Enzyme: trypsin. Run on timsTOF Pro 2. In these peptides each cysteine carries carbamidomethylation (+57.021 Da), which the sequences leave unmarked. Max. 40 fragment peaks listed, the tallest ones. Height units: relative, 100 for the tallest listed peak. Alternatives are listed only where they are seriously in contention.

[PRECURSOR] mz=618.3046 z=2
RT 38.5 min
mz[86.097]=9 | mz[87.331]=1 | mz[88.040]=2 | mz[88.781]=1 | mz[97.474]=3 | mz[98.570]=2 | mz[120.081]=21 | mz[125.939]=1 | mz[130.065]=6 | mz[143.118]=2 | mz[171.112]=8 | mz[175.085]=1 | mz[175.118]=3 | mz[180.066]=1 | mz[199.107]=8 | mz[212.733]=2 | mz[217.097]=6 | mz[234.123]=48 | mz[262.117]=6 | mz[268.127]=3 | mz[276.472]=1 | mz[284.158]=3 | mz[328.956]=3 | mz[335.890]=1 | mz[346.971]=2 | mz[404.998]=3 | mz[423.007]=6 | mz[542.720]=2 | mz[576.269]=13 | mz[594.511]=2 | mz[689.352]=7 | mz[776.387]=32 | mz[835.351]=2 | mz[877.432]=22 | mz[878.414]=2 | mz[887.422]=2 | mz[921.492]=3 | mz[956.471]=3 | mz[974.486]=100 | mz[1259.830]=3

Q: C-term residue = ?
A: R, arginine.

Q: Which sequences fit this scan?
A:
1) NFPTSLTNGER (99%)

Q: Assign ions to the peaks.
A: 175.12 y1, 576.27 y5, 689.35 y6, 776.39 y7, 877.43 y8, 974.49 y9, 262.12 b2, 956.47 y9-H2O, 234.12 a2, 171.11 internal PT-CO, 199.11 internal PT, 86.10 imm L/I, 120.08 imm F